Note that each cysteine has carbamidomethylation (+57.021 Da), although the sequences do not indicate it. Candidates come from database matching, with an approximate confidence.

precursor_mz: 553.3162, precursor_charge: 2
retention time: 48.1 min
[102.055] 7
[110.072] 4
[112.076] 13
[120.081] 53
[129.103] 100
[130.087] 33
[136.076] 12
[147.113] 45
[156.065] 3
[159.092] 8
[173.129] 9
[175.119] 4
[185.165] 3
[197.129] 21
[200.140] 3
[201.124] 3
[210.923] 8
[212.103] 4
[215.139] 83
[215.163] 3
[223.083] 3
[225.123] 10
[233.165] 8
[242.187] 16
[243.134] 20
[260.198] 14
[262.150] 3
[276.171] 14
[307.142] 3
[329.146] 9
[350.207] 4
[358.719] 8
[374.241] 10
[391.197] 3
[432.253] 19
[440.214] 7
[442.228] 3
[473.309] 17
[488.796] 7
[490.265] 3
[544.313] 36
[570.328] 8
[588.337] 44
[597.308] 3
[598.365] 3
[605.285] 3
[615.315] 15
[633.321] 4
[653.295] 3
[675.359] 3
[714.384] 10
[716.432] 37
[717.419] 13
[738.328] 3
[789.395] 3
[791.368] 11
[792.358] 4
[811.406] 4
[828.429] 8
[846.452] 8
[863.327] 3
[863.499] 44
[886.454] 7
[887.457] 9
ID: ELFKDVNLK
Assignment confidence: near certain
Molecular formula: C51H84N12O15 | Theoretical neutral mass: 1104.6179 Da | Precursor mass error: -0.1 ppm | Explained intensity: 77% | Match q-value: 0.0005 | Source protein: ABC-type transport system, ATP-binding protein (CD630_20680, Q188D7) | Organism: Clostridioides difficile | Measured neutral mass: 1104.618 Da | Residues whose order the peaks leave open: none
Interpreted peaks:
[102.055] 7 [a1]
[110.072] 4 [?]
[112.076] 13 [?]
[120.081] 53 [immonium F]
[129.103] 100 [y1-H2O]
[130.087] 33 [y1-NH3]
[136.076] 12 [?]
[147.113] 45 [y1]
[156.065] 3 [?]
[159.092] 8 [?]
[173.129] 9 [?]
[175.119] 4 [?]
[185.165] 3 [?]
[197.129] 21 [?]
[200.140] 3 [?]
[201.124] 3 [?]
[210.923] 8 [?]
[212.103] 4 [?]
[215.139] 83 [a2]
[215.163] 3 [?]
[223.083] 3 [?]
[225.123] 10 [b2-H2O]
[233.165] 8 [?]
[242.187] 16 [y2-H2O]
[243.134] 20 [b2]
[260.198] 14 [y2]
[262.150] 3 [?]
[276.171] 14 [int. FK]
[307.142] 3 [?]
[329.146] 9 [int. DVN]
[350.207] 4 [y6-NH3++]
[358.719] 8 [y6++]
[374.241] 10 [y3]
[391.197] 3 [int. FKD]
[432.253] 19 [y7++]
[440.214] 7 [?]
[442.228] 3 [int. DVNL]
[473.309] 17 [y4]
[488.796] 7 [y8++]
[490.265] 3 [int. FKDV]
[544.313] 36 [precursor-H2O++]
[570.328] 8 [y5-H2O]
[588.337] 44 [y5]
[597.308] 3 [?]
[598.365] 3 [?]
[605.285] 3 [?]
[615.315] 15 [b5-H2O]
[633.321] 4 [b5]
[653.295] 3 [?]
[675.359] 3 [?]
[714.384] 10 [b6-H2O]
[716.432] 37 [y6]
[717.419] 13 [?]
[738.328] 3 [?]
[789.395] 3 [?]
[791.368] 11 [?]
[792.358] 4 [?]
[811.406] 4 [?]
[828.429] 8 [b7-H2O]
[846.452] 8 [?]
[863.327] 3 [?]
[863.499] 44 [y7]
[886.454] 7 [?]
[887.457] 9 [?]

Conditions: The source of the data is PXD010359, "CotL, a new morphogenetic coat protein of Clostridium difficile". The sample was taken from Clostridioides difficile 630. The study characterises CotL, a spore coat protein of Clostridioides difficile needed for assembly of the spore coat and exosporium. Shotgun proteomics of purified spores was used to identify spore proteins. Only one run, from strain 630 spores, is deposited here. The sample: strain: 630; material: spores; extract: total spore proteins, urea 8 M. The digest was prepared with trypsin. Spectra were acquired by HCD fragmentation; the instrument was Q Exactive HF.